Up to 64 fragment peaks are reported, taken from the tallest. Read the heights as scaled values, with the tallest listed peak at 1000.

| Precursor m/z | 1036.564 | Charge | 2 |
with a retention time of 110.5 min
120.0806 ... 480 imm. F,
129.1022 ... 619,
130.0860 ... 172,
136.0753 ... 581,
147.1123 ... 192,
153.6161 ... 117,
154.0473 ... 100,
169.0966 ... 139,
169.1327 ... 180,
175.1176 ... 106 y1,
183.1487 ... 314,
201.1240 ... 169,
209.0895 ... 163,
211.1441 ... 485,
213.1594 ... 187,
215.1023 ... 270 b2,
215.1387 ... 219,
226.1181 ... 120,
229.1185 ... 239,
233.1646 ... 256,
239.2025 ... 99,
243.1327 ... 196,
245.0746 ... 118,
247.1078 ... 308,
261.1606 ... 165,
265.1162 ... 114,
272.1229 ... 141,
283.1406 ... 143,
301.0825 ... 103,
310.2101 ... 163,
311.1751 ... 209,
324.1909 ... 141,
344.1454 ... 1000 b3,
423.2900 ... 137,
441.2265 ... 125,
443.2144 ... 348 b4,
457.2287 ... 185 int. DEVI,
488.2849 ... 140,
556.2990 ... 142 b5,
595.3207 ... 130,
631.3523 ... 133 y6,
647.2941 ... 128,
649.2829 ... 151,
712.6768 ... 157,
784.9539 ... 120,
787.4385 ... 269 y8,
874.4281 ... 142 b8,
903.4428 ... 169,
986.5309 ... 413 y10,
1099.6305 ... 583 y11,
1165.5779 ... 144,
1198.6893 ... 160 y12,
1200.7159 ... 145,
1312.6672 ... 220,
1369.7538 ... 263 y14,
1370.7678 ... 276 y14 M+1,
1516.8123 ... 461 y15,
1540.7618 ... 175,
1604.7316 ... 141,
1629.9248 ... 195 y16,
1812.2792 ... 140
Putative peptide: VDEVIFGNVIQAGVGQSLAR
Confidence: confident, 99%
Modified residues: none
Share of listed intensity explained: 39%
Cleavages seen: 11 of 19
Observed mass: 2071.113 Da
Specificity: one end was not made by the enzyme

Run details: Recorded for this sample: organism: Clostridium kluyveri-dominated enrichment culture; material: cell pellet; medium: mineral medium. The peptides come from proteins digested with trypsin. Fragmentation was carried out by HCD, with Q Exactive as the instrument.